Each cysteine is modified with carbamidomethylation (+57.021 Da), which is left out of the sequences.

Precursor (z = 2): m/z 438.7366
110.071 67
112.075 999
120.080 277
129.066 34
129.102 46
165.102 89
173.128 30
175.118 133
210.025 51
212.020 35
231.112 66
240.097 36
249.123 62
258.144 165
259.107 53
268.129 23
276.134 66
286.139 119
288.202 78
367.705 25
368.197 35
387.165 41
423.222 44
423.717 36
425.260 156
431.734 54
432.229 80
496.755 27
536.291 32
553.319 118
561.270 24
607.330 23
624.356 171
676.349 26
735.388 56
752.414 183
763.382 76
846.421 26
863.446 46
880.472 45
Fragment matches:
676.35 y6
763.38 y7 +S
129.10 y1-H2O
258.14 y2-H2O
173.13 a2
Hits:
- ISVETAQ(+0.98)K, uncertain, 55%
Precursor neutral mass: 875.459 Da

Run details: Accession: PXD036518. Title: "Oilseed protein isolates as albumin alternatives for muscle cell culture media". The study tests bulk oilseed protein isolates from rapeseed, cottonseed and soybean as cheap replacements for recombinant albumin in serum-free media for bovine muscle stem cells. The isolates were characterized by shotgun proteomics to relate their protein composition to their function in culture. The sample: organism: Brassica napus; material: rapeseed protein isolate; extract: alkaline extraction, acid precipitation, soluble at pH 7.2, ultrafiltration 3 kDa. The protease here was trypsin. Note that the data were acquired on Orbitrap Exploris 480 with HCD fragmentation.